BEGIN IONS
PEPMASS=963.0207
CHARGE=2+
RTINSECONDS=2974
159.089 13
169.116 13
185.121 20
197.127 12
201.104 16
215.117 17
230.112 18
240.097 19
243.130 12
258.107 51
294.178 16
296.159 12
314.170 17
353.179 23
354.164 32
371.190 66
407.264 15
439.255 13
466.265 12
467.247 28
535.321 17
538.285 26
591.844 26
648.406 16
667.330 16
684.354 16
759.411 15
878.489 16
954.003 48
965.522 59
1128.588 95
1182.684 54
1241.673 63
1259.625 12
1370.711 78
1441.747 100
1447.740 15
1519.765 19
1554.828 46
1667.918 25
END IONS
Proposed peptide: QELLAELYSTELQLFK
Chance of being right: 0.99
Mods: none; Elemental formula: C89H141N19O28; Monoisotopic mass: 1924.0193 Da; Error: +3.9 ppm; Backbone bonds with an ion: 12 of 15; Neutral mass: 1924.027 Da
Assigned peaks:
m/z 230.112: a2
m/z 240.097: b2-H2O
m/z 258.107: b2
m/z 294.178: y2
m/z 296.159: LAE-H2O internal
m/z 314.170: LAE internal
m/z 353.179: b3-H2O
m/z 354.164: b3-NH3
m/z 371.190: b3
m/z 407.264: y3
m/z 466.265: b4-H2O
m/z 467.247: b4-NH3
m/z 535.321: y4
m/z 538.285: b5-NH3
m/z 648.406: y5
m/z 667.330: b6-NH3
m/z 684.354: b6
m/z 878.489: y7
m/z 954.003: precursor-H2O++
m/z 965.522: y8
m/z 1128.588: y9
m/z 1241.673: y10
m/z 1370.711: y11
m/z 1441.747: y12
m/z 1554.828: y13
m/z 1667.918: y14

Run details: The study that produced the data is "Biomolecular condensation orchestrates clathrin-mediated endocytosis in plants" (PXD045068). Organism(s): Arabidopsis thaliana. Sample details: strain: PSB-D; material: cell suspension culture. The digesting enzyme was trypsin. Tandem mass spectra were obtained on Q Exactive.